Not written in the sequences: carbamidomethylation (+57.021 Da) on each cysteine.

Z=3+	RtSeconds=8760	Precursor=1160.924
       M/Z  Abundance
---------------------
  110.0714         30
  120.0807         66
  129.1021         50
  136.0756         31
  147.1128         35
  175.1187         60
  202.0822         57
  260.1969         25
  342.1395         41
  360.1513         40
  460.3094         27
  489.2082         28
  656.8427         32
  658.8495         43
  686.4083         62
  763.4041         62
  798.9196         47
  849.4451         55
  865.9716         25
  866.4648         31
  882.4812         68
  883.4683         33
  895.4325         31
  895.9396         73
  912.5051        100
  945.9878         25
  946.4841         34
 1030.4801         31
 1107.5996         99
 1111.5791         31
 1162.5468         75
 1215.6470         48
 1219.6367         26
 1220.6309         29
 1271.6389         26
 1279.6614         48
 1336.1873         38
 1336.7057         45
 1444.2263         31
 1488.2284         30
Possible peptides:
* NSGTFSSQIENTPILCPFHLQPVPEPETVLK at M+1 85%
Mods: only the fixed ones
Formula: C156H243N39O49S
Calculated mass: 3478.7443 Da
Explained intensity: 48%
Source protein: Iron-responsive element-binding protein 2 (IREB2, P48200)
Location: 186-216
Order not shown by the fragments: N1-S2, G3-T4, F5-I9, E10-T12, P13-L15, P17-V23, P24-E25, P26-E27, T28-V29
Fragment matches: imm H = 110.07 | imm F = 120.08 | y_1-H2O = 129.10 | y_1 = 147.11 | b_2 = 202.08 | y_2 = 260.20 | b_4-H2O = 342.14 | b_4 = 360.15 | y_4 = 460.31 | b_5-H2O = 489.21 | y_6 = 686.41 | y_15++ = 865.97 | y_8 = 912.51 | y_16++ = 945.99 | y_16++ isotope = 946.48 | y_19++ = 1107.60 | y_11-NH3 = 1219.64 | y_11-NH3 isotope = 1220.63 | y_22++ = 1279.66

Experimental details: Material from Homo sapiens was analysed. Conditions of this sample: strain: primary erythroid progenitor (CFU-E) cells; material: whole cell lysate; clinical group: healthy donor; treatment: unstimulated, growth factor deprived; method: label-free LC-MS/MS, Q Exactive. The digest was prepared with trypsin. Ion dissociation was performed by HCD.